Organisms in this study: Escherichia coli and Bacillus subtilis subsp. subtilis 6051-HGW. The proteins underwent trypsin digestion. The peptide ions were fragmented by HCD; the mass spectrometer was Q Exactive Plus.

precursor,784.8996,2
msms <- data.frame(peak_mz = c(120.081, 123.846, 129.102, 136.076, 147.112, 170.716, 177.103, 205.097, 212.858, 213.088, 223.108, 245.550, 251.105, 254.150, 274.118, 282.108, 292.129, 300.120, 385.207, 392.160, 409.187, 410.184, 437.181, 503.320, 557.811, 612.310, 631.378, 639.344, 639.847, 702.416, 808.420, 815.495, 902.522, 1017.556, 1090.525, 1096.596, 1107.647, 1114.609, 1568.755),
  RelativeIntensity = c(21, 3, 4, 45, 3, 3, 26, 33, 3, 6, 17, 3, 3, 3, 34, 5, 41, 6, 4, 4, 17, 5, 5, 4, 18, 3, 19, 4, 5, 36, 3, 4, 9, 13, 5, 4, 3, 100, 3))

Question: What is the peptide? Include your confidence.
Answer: GFSYPDSIAGATLAAK
P(correct): 99%

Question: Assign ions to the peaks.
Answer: y1 +K 147.112 | y5 503.320 | y7 +GA 631.378 | y8 +A 702.416 | y9 +I 815.495 | y10 +S 902.522 | y11 +D 1017.556 | y12 +P 1114.609 | y12^2+ 557.811 | y13^2+ +Y 639.344 | b2 +GF 205.097 | b3 +S 292.129 | y1-18 129.102 | y12-18 1096.596 | b3-18 274.118 | b4-18 437.181 | a2 177.103 | PD internal 213.088 | SY-28 internal 223.108 | SY internal 251.105 | PDS-18 internal 282.108 | PDS internal 300.120 | Imm-F 120.081 | Imm-Y 136.076 | y13^2+ M+1 639.847

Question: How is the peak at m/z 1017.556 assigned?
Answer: m/z 1017.556 is due to y11, that is, the last 11 residues (DSIAGATLAAK), charge 1+.